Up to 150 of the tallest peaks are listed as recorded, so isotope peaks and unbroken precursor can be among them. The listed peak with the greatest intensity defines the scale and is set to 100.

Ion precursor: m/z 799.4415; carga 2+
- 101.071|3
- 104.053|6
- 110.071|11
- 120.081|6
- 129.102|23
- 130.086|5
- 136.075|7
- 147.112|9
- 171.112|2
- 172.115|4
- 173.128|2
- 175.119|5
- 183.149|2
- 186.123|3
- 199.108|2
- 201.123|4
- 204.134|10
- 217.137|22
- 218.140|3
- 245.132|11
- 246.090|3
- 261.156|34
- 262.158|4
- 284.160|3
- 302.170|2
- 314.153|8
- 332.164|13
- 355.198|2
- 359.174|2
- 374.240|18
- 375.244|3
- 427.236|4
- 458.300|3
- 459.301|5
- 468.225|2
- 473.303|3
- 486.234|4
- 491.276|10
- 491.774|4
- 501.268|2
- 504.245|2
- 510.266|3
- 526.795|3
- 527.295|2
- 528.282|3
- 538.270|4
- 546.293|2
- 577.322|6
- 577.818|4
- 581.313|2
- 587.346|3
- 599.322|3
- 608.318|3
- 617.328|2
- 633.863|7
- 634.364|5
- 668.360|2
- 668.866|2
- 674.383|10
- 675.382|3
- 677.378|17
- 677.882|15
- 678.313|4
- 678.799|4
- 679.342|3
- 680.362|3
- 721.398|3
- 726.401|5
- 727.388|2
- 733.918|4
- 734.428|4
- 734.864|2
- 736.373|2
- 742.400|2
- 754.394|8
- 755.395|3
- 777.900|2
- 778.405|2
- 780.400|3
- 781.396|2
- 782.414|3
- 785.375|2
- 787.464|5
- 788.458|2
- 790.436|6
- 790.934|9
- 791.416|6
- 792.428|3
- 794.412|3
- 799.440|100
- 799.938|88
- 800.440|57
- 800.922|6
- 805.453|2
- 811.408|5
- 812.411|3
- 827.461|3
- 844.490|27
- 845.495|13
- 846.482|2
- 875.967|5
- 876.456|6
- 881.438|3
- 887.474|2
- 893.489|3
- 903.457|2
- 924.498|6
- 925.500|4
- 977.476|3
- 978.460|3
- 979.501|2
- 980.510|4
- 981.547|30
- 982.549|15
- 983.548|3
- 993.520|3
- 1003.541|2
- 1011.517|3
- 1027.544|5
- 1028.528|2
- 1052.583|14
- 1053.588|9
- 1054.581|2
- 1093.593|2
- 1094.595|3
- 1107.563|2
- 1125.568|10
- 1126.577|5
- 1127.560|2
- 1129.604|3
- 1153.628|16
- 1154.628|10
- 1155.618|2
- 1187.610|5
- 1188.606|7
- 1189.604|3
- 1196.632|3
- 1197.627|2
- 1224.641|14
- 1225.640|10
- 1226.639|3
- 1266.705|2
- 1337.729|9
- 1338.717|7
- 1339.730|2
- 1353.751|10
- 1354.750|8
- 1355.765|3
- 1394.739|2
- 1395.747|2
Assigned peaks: imm. M at 104.053, imm. H at 110.071, y1-H2O at 129.102, y1-NH3 at 130.086, y1 at 147.112, int. GI at 171.112, int. IS-CO at 173.128, y2-H2O at 186.123, int. IS at 201.123, y2 at 204.134, a2 at 217.137, a2 isotope at 218.140, b2 at 245.132, y3 at 261.156, y3 isotope at 262.158, int. SLT-H2O at 284.160, int. SLT at 302.170, b3-H2O at 314.153, b3 at 332.164, y4 at 374.240, y4 isotope at 375.244, b4-H2O at 427.236, y5 at 473.303, y10++ at 491.276, y10++ isotope at 491.774, y11++ at 526.795, y11++ isotope at 527.295, b5-H2O at 528.282, b5 at 546.293, y12++ at 577.322, y12++ isotope at 577.818, y6 at 587.346, b6-H2O at 599.322, b6 at 617.328, y13++ at 633.863, y13++ isotope at 634.364, y14-NH3++ at 668.866, y7 at 674.383, y7 isotope at 675.382, y14++ at 677.378, y14++ isotope at 677.882, a7 at 726.401, y15++ at 733.918, b7-H2O at 736.373, b7 at 754.394, b7 isotope at 755.395, y8 at 787.464, precursor-H2O++ at 790.436, precursor-NH3++ at 790.934, precursor++ at 799.440, precursor++ isotope at 799.938, precursor++ 2nd isotope at 800.440, b8 at 811.408, b8 isotope at 812.411, y9-NH3 at 827.461, y9 at 844.490, y9 isotope at 845.495, b9 at 924.498, b9 isotope at 925.500, y10 at 981.547, y10 isotope at 982.549, y10 2nd isotope at 983.548, b10-H2O at 993.520, b10 at 1011.517, y11 at 1052.583, y11 isotope at 1053.588, b11-H2O at 1107.563, b11 at 1125.568, b11 isotope at 1126.577, y12 at 1153.628, y12 isotope at 1154.628, b12 at 1224.641, b12 isotope at 1225.640, b12 2nd isotope at 1226.639, y13 at 1266.705, b13 at 1337.729, y14 at 1353.751, y14 isotope at 1354.750, y14 2nd isotope at 1355.765, b14 at 1394.739, b14 isotope at 1395.747
Hits: {"MISLTAHGISNVIGGK": "99%"}
Formula: C69H120N20O21S; Theoretical neutral mass: 1596.8658 Da; Error: +1.7 ppm; Intensity explained: 79%; Protein: UDP-N-acetylmuramoyl-tripeptide--D-alanyl-D-alanine ligase (murF, B2UPL4); Precursor neutral mass: 1596.868 Da

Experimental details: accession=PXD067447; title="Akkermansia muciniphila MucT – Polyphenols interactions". The material is from Akkermansia muciniphila ATCC BAA-835. The sample: strain: MucT (ATCC BAA-835); material: cells; medium: basal medium; treatment: vehicle control; time: 21 h. Digestion of the proteins employed trypsin. Acquisition: HCD on Orbitrap Exploris 480.